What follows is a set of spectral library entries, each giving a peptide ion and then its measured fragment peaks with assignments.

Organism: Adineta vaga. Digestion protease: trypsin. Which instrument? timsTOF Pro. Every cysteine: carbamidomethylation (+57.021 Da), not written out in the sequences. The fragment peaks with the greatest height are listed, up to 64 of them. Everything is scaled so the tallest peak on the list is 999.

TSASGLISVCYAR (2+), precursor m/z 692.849
m/z=324.101, I=85 = CY internal
m/z=364.151, I=93
m/z=404.180, I=124 = b5
m/z=405.232, I=90
m/z=409.218, I=102 = y3
m/z=479.114, I=77
m/z=489.269, I=110 = a6
m/z=493.173, I=85
m/z=498.711, I=87
m/z=499.252, I=182 = b6-H2O
m/z=511.271, I=109 = y9-NH3^2
m/z=517.260, I=243 = b6
m/z=533.287, I=79
m/z=544.794, I=99
m/z=561.298, I=116
m/z=569.251, I=327 = y4
m/z=570.171, I=136
m/z=573.267, I=122
m/z=594.228, I=101
m/z=595.823, I=100
m/z=599.315, I=83
m/z=606.355, I=109
m/z=608.726, I=86
m/z=620.810, I=79
m/z=627.291, I=91
m/z=628.336, I=126
m/z=635.818, I=94
m/z=639.380, I=77
m/z=653.277, I=150
m/z=657.295, I=117
m/z=662.797, I=89
m/z=663.296, I=171
m/z=663.794, I=231
m/z=666.373, I=82
m/z=668.321, I=325 = y5
m/z=672.299, I=207
m/z=676.790, I=100
m/z=678.802, I=81
m/z=679.300, I=88
m/z=683.836, I=189 = precursor-H2O^2
m/z=684.350, I=154
m/z=684.798, I=77
m/z=685.301, I=180
m/z=685.812, I=130
m/z=689.378, I=76
m/z=694.865, I=311
m/z=696.440, I=113
m/z=740.303, I=78
m/z=750.889, I=93
m/z=755.354, I=999 = y6
m/z=757.352, I=334
m/z=778.412, I=79
m/z=816.454, I=119 = b9
m/z=859.462, I=85
m/z=868.434, I=886 = y7
m/z=910.427, I=100
m/z=921.464, I=80
m/z=981.509, I=126 = y8
m/z=982.540, I=88
m/z=1038.536, I=344 = y9
m/z=1125.541, I=150
m/z=1125.572, I=213 = y10
m/z=1128.581, I=150
m/z=1197.609, I=135
Probability correct: 99%